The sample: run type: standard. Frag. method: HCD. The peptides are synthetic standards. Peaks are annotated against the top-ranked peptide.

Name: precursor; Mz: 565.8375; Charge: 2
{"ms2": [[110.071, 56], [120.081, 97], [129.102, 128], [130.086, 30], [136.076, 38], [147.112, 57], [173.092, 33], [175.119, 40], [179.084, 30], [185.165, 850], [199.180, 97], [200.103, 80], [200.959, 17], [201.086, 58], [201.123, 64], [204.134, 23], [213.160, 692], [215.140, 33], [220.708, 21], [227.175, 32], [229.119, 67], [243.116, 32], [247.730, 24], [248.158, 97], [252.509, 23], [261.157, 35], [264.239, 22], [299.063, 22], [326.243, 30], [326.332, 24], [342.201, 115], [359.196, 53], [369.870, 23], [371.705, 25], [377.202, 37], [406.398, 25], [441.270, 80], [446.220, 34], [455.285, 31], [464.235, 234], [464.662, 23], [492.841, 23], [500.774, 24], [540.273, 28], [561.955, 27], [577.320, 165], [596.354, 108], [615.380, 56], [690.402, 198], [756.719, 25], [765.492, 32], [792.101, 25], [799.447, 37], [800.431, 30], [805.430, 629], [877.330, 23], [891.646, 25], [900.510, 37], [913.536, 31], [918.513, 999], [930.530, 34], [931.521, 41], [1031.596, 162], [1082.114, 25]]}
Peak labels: 147.112 -> y1 +K | 248.158 -> y2 +T | 377.202 -> y3 +E | 464.235 -> y4 +S | 577.320 -> y5 +L | 690.402 -> y6 +L | 805.430 -> y7 +D | 918.513 -> y8 +I | 1031.596 -> y9 +L | 213.160 -> b2 +VL | 326.243 -> b3 +I | 441.270 -> b4 +D | 129.102 -> y1-H2O | 130.086 -> y1-NH3 | 446.220 -> y4-H2O | 900.510 -> y8-H2O | 185.165 -> a2 | 199.180 -> LI-CO internal | 201.123 -> LS internal | 227.175 -> LI internal | 229.119 -> ID internal | 342.201 -> LID internal | 455.285 -> LIDL internal
First choice: VLIDLLSETK
Posterior probability: 0.99
Modified residues: none; Monoisotopic mass: 1129.6594 Da; Error: +0.9 ppm; Intensity explained: 77%; Cleavages seen: 9 of 9; Measured neutral mass: 1129.660 Da; Stretches of unproven order: none